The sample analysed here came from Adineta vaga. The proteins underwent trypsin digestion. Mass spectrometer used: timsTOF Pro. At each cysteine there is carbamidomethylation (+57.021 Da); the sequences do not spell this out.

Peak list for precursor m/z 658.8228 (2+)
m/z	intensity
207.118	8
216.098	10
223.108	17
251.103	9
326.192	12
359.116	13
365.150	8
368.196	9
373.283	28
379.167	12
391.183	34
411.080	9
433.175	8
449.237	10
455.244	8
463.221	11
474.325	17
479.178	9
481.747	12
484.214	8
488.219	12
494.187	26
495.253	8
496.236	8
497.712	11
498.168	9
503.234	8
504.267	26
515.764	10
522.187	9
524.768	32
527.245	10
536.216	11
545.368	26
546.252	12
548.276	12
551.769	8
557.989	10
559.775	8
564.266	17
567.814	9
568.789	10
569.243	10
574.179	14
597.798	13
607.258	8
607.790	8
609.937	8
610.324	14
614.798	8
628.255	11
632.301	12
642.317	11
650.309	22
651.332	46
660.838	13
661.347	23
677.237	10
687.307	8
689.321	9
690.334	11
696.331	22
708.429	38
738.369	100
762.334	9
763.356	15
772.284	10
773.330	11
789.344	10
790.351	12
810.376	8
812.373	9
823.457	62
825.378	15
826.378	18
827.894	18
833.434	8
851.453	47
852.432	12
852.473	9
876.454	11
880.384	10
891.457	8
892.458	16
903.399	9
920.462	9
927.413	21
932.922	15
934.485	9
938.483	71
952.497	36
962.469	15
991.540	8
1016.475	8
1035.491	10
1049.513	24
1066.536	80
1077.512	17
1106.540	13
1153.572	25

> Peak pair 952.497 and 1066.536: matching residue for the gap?
Observed 114.039, residue mass 114.043, matched to asparagine (N).

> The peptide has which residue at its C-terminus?
K, that is, lysine.

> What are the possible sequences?
SYNEDYATLIK, probability 99%

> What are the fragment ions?
a2 (223.11), b2 (251.10), b3 (365.15), y3 (373.28), internal-YATL (449.24), y4 (474.33), internal-EDYA (479.18), b4 (494.19), internal-YNED (522.19), y9-H2O++ (524.77), y5 (545.37), prec-NH3++ (650.31), y6 (708.43), b6 (772.28), y7 (823.46), y8-H2O (934.49), y8 (952.50), y9-NH3 (1049.51), y9 (1066.54)

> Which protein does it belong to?
Endonuclease/exonuclease/phosphatase domain-containing protein (OKA104_LOCUS18099, A0A814W2J1, Adineta steineri), residues 532 to 542 (shared; other genes: 5).